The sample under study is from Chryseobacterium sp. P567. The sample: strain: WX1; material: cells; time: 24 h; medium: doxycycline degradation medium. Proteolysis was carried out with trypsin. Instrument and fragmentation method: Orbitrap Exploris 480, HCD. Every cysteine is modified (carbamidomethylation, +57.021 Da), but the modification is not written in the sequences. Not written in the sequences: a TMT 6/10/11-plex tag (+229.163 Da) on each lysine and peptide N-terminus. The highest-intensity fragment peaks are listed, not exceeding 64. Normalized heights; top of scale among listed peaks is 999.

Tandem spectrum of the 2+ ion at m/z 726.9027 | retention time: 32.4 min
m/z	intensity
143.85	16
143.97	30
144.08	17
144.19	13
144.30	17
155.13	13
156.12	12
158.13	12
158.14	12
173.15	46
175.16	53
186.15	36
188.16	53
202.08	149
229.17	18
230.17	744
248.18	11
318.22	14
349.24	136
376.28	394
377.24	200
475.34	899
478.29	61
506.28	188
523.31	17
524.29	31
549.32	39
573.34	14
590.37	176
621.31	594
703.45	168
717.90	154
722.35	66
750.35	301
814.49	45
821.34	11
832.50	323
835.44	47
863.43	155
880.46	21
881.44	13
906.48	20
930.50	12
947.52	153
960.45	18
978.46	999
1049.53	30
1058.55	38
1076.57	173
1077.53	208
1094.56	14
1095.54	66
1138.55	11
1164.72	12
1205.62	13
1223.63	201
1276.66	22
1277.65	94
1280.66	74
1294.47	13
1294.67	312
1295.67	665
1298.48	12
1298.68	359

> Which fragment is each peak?
376.28 = y1, 475.34 = y2, 590.37 = y3, 703.45 = y4, 832.50 = y5, 947.52 = y6, 1076.57 = y7, 377.24 = b1, 506.28 = b2, 621.31 = b3, 750.35 = b4, 863.43 = b5, 978.46 = b6, 1077.53 = b7, 573.34 = y3-17, 814.49 = y5-18, 930.50 = y6-17, 1058.55 = y7-18, 960.45 = b6-18, 349.24 = a1, 478.29 = a2, 722.35 = a4, 835.44 = a5, 1049.53 = a7, 717.90 = precursor-18^2, 230.17 = intact tag

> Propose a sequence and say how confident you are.
FEDELDVK
Confidence: very high, 99%
Other candidates: none close